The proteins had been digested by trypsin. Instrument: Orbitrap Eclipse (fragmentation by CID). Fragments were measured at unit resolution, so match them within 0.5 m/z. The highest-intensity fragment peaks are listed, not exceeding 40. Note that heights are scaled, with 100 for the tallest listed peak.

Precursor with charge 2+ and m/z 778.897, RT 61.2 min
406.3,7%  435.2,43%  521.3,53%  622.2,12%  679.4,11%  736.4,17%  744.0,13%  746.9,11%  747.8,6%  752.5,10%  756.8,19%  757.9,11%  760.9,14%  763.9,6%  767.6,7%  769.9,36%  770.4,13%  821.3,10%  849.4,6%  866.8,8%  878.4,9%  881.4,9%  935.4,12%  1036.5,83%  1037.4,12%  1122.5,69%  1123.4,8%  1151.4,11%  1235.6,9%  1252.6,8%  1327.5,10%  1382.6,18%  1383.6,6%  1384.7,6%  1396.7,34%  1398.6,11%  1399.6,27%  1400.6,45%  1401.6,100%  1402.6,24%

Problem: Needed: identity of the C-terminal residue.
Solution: Arginine [R].

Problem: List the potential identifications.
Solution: [TMTpro]-TDTGGPSSDLFR, probability 99%

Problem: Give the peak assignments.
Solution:
435.2 y3
821.3 y7
878.4 y8
935.4 y9
1036.5 y10
1151.4 y11
406.3 b1
521.3 b2
622.2 b3
679.4 b4
736.4 b5
1122.5 b9
1235.6 b10
1382.6 b11
769.9 prec-18^2
1037.4 y10 M+1
1123.4 b9 M+1
1383.6 b11 M+1

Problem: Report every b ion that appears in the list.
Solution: b1, b2, b3, b4, b5, b9, b10 and b11.

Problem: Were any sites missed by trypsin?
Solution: No, none.